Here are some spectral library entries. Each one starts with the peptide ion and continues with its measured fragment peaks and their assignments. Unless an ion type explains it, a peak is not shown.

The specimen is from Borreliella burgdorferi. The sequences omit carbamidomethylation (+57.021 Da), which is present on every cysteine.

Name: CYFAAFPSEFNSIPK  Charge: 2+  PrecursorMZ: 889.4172
ion at 120.081, 19.2 "imm. F"
ion at 129.102, 19.9 "y1-H2O"
ion at 133.043, 13.9 "a1"
ion at 136.076, 11.7 "imm. Y"
ion at 147.113, 5.5 "y1"
ion at 191.118, 3.3 "int FA-CO"
ion at 201.123, 3.3 "int SI"
ion at 219.113, 9.9 "int FA"
ion at 226.155, 3.9 "y2-H2O"
ion at 244.166, 33.0 "y2"
ion at 245.129, 2.8 "int FP"
ion at 262.119, 4.1 "int FN"
ion at 283.145, 3.4 "int YF-CO"
ion at 290.151, 12.7 "int FAA"
ion at 296.107, 100.0 "a2"
ion at 296.124, 7.8 "int PSE-H2O"
ion at 311.140, 6.6 "int YF"
ion at 314.135, 12.3 "int PSE"
ion at 315.168, 2.9 "int NSI"
ion at 324.102, 50.1 "b2"
ion at 382.177, 9.4 "int YFA"
ion at 443.177, 4.7 "a3"
ion at 453.159, 2.6 "b3-H2O"
ion at 453.215, 4.4 "int YFAA"
ion at 461.204, 11.8 "int FPSE"
ion at 471.171, 54.7 "b3"
ion at 542.208, 12.9 "b4"
ion at 558.327, 4.2 "y5"
ion at 575.248, 14.4 "int PSEFN"
ion at 585.253, 6.3 "a5"
ion at 613.246, 7.3 "b5"
ion at 662.279, 17.1 "int PSEFNS"
ion at 705.396, 4.9 "y6"
ion at 921.465, 4.0 "y8"
ion at 1000.512, 3.0 "y9-H2O"
ion at 1018.522, 53.3 "y9"
ion at 1165.590, 24.0 "y10"
ion at 1236.627, 11.8 "y11"
ion at 1237.631, 13.3 "y11 M+1"
ion at 1307.667, 10.2 "y12"
ion at 1308.668, 10.3 "y12 M+1"
ion at 1454.735, 8.8 "y13"
Confidence: 99%

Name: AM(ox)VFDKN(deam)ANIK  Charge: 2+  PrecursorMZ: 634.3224
ion at 87.055, 2.8 "imm. N"
ion at 120.081, 9.0 "imm. F"
ion at 129.102, 100.0 "y1-H2O"
ion at 130.086, 15.2 "y1-NH3"
ion at 147.113, 29.9 "y1"
ion at 155.082, 12.1 "b2-CH4SO"
ion at 219.080, 44.6 "b2"
ion at 242.187, 8.5 "y2-H2O"
ion at 254.150, 9.8 "b3-CH4SO"
ion at 260.198, 8.6 "y2"
ion at 301.115, 5.7 "int N(deam)AN"
ion at 318.149, 12.4 "b3"
ion at 362.172, 3.1 "int VFD"
ion at 374.241, 12.4 "y3"
ion at 391.199, 3.7 "int FDK"
ion at 414.200, 4.3 "int N(deam)ANI"
ion at 445.279, 25.9 "y4"
ion at 475.752, 8.9 "y8++"
ion at 516.246, 2.8 "b5-CH4SO"
ion at 525.286, 8.5 "y9++"
ion at 543.281, 2.7 "y5-NH3"
ion at 560.306, 26.0 "y5"
ion at 566.805, 5.3 "y10-CH4SO++"
ion at 580.246, 2.9 "b5"
ion at 598.807, 3.3 "y10++"
ion at 602.324, 18.4 "precursor-CH4SO++"
ion at 671.380, 2.5 "y6-NH3"
ion at 688.402, 17.2 "y6"
ion at 691.310, 4.0 "b6-NH3"
ion at 759.368, 5.0 "b7-CH4SO"
ion at 786.400, 3.1 "y7-NH3"
ion at 803.430, 20.2 "y7"
ion at 823.369, 2.7 "b7"
ion at 894.409, 2.6 "b8"
ion at 932.487, 2.4 "y8-H2O"
ion at 933.480, 4.0 "y8-NH3"
ion at 944.451, 8.4 "b9-CH4SO"
ion at 950.499, 29.3 "y8"
ion at 1008.449, 8.7 "b9"
ion at 1049.568, 16.5 "y9"
Confidence: 99%